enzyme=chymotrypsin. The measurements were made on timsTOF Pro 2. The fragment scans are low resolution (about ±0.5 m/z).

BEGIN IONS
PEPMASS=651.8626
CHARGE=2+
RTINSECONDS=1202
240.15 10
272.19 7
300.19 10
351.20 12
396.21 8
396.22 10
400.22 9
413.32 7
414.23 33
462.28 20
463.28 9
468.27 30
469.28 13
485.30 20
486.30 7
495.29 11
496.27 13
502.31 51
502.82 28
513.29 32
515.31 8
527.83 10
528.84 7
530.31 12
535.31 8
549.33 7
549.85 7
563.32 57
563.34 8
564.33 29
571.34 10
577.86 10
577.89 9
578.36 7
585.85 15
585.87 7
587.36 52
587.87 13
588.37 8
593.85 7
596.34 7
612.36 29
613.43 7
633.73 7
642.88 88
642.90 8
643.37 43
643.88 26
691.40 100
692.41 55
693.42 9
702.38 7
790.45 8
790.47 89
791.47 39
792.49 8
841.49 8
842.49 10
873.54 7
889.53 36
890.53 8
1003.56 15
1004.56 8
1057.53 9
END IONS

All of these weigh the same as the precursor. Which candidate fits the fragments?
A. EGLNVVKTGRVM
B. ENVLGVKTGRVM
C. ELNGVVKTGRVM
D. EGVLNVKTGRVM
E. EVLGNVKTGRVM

Candidate A. The number of matched b and y ions is 15 for A, 11 for B, 13 for C, 10 for D and 10 for E.

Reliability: 99%
Ions assigned: 462.28 y4, 563.32 y5 +T, 691.40 y6 +K, 790.47 y7 +V, 889.53 y8 +V, 1003.56 y9 +N, 502.31 y9++, 587.36 y11++ +GL, 300.19 b3 +EGL, 414.23 b4 +N, 513.29 b5 +V, 612.36 b6 +V, 841.49 b8 +KT, 527.83 b10++ +GR, 549.85 y10-H2O++, 578.36 y11-H2O++, 396.22 b4-H2O, 495.29 b5-H2O, 496.27 b5-NH3, 272.19 a3, 485.30 a5, 642.88 prec-H2O++, 613.43 b6 M+1, 692.41 y6 M+1, 791.47 y7 M+1, 890.53 y8 M+1, 1004.56 y9 M+1